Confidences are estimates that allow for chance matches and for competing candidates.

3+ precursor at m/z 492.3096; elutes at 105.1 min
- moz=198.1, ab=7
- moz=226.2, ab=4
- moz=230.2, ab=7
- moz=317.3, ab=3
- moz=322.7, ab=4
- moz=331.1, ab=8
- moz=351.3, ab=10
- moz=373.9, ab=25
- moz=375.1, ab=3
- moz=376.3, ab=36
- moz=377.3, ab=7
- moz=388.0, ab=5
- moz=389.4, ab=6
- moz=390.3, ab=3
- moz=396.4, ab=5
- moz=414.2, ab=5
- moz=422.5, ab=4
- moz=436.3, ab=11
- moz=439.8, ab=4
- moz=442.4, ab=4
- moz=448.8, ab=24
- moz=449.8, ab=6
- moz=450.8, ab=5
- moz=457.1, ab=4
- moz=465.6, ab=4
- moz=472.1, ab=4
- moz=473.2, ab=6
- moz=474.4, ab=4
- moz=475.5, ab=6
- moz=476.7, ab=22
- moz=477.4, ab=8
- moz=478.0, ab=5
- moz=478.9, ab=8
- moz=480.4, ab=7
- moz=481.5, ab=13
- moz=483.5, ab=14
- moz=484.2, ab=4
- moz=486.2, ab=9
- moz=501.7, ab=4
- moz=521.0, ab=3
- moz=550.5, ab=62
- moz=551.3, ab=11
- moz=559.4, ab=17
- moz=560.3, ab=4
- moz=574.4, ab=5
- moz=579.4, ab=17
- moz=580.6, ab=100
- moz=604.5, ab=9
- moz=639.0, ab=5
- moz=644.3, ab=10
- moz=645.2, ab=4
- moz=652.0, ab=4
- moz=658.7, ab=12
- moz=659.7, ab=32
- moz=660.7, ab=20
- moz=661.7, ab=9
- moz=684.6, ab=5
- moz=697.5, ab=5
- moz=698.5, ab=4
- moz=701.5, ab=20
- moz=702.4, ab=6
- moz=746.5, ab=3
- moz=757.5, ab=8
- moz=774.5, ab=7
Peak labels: 376.3 (y1 +K[+229.1629]), 604.5 (y3 +LD), 701.5 (y4 +P), 351.3 (y4 2+), 774.5 (b4), 436.3 (b5 2+ +P), 550.5 (b7 2+ +LD), 644.3 (b3-NH3), 377.3 (y1 isotope), 645.2 (b3-NH3 isotope), 702.4 (y4 isotope)
Likeliest peptide: [+229.1629]-RFQLPLDK[+229.1629]
Confidence in the match: secure, 98%
PTMs: a TMT 6/10/11-plex tag on the N-terminus and a TMT 6/10/11-plex tag on K8
Molecular formula: C63[13C]8H117N15[15N]2O16
Monoisotopic mass: 1473.9073 Da
Precursor mass error: -0.2 ppm
Matched intensity: 26%
Bond coverage: 3 of 7
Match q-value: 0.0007
Species: Homo sapiens
Residues whose order the peaks leave open: R1-L4, L6-D7

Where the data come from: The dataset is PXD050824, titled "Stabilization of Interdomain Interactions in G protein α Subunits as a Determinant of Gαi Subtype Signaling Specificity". Sampled organism(s): Homo sapiens. The protein sample was treated with trypsin for digestion. Which instrument and fragmentation? Orbitrap Fusion and CID. MS2 resolution: low (0.5 m/z tolerance).